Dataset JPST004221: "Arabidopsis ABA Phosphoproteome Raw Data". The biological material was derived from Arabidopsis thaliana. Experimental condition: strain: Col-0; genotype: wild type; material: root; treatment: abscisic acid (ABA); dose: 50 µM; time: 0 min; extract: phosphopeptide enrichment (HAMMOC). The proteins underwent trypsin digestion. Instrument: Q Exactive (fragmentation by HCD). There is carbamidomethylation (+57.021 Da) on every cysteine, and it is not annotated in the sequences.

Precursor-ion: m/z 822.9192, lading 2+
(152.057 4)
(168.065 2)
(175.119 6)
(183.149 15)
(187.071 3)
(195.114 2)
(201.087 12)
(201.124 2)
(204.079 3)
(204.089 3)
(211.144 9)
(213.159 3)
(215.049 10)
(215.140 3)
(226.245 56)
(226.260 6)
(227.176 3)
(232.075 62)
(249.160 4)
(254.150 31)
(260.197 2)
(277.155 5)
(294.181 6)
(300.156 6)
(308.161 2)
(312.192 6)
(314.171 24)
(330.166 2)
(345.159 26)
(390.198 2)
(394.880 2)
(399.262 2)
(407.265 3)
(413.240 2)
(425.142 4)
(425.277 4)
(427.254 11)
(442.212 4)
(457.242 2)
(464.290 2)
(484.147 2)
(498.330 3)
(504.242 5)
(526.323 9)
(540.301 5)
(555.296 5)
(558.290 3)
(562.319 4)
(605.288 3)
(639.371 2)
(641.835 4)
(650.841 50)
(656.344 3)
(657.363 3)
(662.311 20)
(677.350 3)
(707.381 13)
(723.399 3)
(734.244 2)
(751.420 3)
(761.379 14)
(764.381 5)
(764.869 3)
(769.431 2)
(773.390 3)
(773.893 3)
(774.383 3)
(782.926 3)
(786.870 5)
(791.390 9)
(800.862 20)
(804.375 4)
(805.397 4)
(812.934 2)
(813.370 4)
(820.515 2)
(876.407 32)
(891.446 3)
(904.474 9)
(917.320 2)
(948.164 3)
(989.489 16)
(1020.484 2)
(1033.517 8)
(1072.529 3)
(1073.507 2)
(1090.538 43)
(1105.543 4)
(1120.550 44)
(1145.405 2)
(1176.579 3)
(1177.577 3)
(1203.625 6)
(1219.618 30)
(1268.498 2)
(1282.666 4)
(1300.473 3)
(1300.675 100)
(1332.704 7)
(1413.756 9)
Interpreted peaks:
internal LP-CO 183.149
a2 204.079
internal LP 211.144
internal IT 215.140
b2 232.075
internal PIT-H2O 294.181
internal PIT 312.192
internal TID 330.166
b3 345.159
y3 390.198
internal LPIT 425.277
b4 442.212
y4 504.242
internal PITID 540.301
b5 555.296
y5 605.288
internal PITIDV 639.371
y12-H2O^2 641.835
y12^2 650.841
b6 656.344
y6 662.311
y13^2 707.381
b7-H2O 751.420
y7 761.379
b7 769.431
y8 876.407
y9 989.489
y10-H2O 1072.529
y10-NH3 1073.507
y10 1090.538
y11 1203.625
y12-H2O 1282.666
y12 1300.675
y13 1413.756
Plausible peptides:
  ACLPITIDVGTNNEK | very strong
Modified residues: only the fixed ones; Chemical formula: C69H117N19O25S; Calculated monoisotopic mass: 1643.8189 Da; Cleavages seen: 11 of 14; Neutral mass: 1643.824 Da